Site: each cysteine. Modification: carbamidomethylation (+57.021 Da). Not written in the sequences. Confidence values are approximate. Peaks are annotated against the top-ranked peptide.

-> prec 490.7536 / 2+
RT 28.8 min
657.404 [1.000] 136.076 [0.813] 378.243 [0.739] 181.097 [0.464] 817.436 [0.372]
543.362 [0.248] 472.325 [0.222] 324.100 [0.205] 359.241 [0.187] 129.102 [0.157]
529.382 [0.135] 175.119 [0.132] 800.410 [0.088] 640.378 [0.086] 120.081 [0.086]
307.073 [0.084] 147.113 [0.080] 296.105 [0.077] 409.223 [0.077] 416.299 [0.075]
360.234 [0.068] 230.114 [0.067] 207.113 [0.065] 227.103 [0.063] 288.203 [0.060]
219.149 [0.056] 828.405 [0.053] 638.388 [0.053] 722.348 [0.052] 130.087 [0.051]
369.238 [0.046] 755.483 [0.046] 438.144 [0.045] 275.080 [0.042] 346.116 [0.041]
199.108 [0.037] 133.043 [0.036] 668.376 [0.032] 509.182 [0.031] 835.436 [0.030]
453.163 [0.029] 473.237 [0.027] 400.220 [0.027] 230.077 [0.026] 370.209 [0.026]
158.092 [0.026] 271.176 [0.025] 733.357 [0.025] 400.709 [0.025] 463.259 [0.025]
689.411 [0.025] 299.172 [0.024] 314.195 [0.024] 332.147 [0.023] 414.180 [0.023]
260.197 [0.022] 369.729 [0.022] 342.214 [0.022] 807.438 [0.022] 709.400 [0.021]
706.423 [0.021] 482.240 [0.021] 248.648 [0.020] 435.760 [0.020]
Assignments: 175.119 (y1); 288.203 (y2); 359.241 (y3); 472.325 (y4); 543.362 (y5); 657.404 (y6); 817.436 (y7); 409.223 (y7²⁺); 324.100 (b2); 438.144 (b3); 509.182 (b4); 158.092 (y1-NH3); 271.176 (y2-NH3); 342.214 (y3-NH3); 640.378 (y6-NH3); 800.410 (y7-NH3); 400.709 (y7-NH3²⁺); 296.105 (a2); 482.240 (parent-NH3²⁺); 275.080 (int CN); 299.172 (int NAL); 346.116 (int CNA); 370.209 (int NALA); 133.043 (imm C(cam)); 136.076 (imm Y)
ID: YCNALALR, almost certain
Elemental formula: C42H69N13O12S
Bonds covered: 7 of 7
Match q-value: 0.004
Measured neutral mass: 979.493 Da
Peptide ends: one end was not made by the enzyme
Stretches of unproven order: none

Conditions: Recorded for this sample: run type: standard; material: synthetic tryptic peptide pool. Setup: Orbitrap Fusion ETD, HCD. Origin: chemical peptide synthesis.